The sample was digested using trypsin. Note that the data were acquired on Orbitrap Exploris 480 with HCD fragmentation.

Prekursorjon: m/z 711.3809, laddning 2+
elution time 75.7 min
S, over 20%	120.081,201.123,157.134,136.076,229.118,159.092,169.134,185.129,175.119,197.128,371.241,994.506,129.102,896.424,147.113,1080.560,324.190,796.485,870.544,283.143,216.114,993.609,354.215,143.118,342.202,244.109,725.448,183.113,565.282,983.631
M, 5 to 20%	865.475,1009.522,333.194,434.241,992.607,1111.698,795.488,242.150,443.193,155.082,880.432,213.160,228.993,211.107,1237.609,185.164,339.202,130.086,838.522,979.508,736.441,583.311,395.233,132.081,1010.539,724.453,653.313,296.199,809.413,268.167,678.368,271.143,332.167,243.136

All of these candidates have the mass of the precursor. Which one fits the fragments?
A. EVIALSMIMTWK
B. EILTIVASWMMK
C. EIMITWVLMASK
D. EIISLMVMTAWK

Candidate A. Match counts for b and y ions: 10 for A, 2 for B, 2 for C and 4 for D.

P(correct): 0.99
Labelled peaks: 201.123 (a2) | 229.118 (b2) | 159.092 (imm(W)) | 129.102 (y1-H2O) | 147.113 (y1) | 1080.560 (y9) | 324.190 (b3-H2O) | 342.202 (b3) | 565.282 (y4) | 1009.522 (y8) | 333.194 (y2) | 434.241 (y3) | 211.107 (b2-H2O) | 130.086 (y1-NH3) | 395.233 (b4-H2O) | 809.413 (y6) | 678.368 (y5) | 332.167 (int(LSM))